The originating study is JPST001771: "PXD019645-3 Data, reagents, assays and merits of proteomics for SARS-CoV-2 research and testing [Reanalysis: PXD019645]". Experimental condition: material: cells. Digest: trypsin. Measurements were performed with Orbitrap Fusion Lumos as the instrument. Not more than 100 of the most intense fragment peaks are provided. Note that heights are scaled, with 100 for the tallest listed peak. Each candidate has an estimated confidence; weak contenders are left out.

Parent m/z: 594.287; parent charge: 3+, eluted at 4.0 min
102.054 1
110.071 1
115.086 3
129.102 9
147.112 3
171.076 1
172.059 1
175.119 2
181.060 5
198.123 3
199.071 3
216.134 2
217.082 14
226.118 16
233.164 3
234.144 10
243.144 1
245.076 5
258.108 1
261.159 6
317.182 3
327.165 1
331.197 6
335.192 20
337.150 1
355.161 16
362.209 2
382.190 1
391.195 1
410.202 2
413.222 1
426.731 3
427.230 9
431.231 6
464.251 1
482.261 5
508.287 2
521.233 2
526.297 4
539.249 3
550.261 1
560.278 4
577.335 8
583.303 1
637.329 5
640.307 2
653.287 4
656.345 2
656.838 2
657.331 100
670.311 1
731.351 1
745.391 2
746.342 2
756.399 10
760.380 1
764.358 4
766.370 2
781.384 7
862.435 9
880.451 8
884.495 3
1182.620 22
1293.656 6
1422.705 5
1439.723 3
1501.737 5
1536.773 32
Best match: DEPQEPSNKVPEQQR
How sure: 99%
Modified residues: none
Formula: C73H117N23O29
Calculated monoisotopic mass: 1779.8388 Da
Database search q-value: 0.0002
Observed mass: 1779.839 Da
Residues whose order the peaks leave open: D1-E2, Q4-E5, P6-N8
Ions assigned: 102.054 -> Imm-E | 175.119 -> y(1) | 198.123 -> internal PQ-CO | 217.082 -> a(2) | 226.118 -> internal PQ | 243.144 -> internal NK | 245.076 -> b(2) | 258.108 -> internal QE | 337.150 -> internal EPQ-H2O | 355.161 -> internal EPQ | 413.222 -> y(3)-H2O | 427.230 -> internal PSNK | 431.231 -> y(3) | 526.297 -> internal PSNKV | 539.249 -> internal PQEPS | 560.278 -> y(4) | 583.303 -> y(10)-NH3++ | 640.307 -> y(5)-NH3 | 653.287 -> internal PQEPSN | 657.331 -> y(5) | 756.399 -> y(6) | 760.380 -> y(13)-NH3++ | 884.495 -> y(7) | 1182.620 -> y(10) | 1293.656 -> y(11)-H2O | 1422.705 -> y(12)-NH3 | 1439.723 -> y(12) | 1536.773 -> y(13)